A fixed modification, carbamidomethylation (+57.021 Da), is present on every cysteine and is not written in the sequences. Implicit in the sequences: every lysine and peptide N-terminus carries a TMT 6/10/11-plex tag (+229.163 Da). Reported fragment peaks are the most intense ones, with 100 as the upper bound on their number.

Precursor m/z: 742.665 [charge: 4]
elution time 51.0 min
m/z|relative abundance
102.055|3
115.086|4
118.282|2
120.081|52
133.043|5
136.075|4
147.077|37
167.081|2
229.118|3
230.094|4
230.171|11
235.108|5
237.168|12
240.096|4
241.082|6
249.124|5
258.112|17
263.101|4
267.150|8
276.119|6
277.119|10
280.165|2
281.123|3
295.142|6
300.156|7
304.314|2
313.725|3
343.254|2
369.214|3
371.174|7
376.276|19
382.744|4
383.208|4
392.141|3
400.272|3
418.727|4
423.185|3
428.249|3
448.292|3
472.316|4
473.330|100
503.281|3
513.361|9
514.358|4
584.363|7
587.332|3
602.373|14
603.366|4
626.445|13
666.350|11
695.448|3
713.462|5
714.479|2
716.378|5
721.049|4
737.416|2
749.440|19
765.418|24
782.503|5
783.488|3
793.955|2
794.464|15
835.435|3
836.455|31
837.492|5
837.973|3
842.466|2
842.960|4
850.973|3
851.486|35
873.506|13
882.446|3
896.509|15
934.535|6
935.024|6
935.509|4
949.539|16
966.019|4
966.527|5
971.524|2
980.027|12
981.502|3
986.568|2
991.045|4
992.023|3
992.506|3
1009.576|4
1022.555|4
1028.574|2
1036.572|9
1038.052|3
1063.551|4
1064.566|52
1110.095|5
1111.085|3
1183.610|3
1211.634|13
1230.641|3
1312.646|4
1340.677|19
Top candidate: GLLLSCIEDKNPCIFFEPK
Reliability: secure
Calculated monoisotopic mass: 2966.6218 Da
Share of listed intensity explained: 48%
Cleavages seen: 12 of 18
Source protein: 2-oxoisovalerate dehydrogenase subunit beta, mitochondrial (Bckdhb, P35738)
Location: 221-239
Neutral mass: 2966.631 Da
Order not shown by the fragments: G1-L2, S5-C6, I7-K10, P12-C13
Peak assignments: 102.055 imm. E | 120.081 imm. F | 133.043 imm. C(cam) | 230.171 cleaved tag | 237.168 y2²⁺ | 249.124 internal FE-CO | 267.150 internal FF-CO | 277.119 internal FE | 295.142 internal FF | 371.174 internal PCI | 376.276 y1 | 400.272 b2 | 473.330 y2 | 513.361 b3 | 584.363 y3-H2O | 587.332 internal DKN | 602.373 y3 | 626.445 b4 | 716.378 internal EDKN | 749.440 y4 | 794.464 b10²⁺ | 851.486 b11²⁺ | 873.506 b6 | 896.509 y5 | 980.027 b13²⁺ | 1036.572 b14²⁺ | 1110.095 b15²⁺

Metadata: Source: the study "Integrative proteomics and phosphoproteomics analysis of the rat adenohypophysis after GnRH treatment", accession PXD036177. Species: Rattus norvegicus. Experimental condition: material: adenohypophysis; multiplexed conditions: negative control and GnRH (gonadorelin) treated. Enzyme used for proteolysis: trypsin. Acquisition details: instrument Q Exactive HF, fragmentation HCD.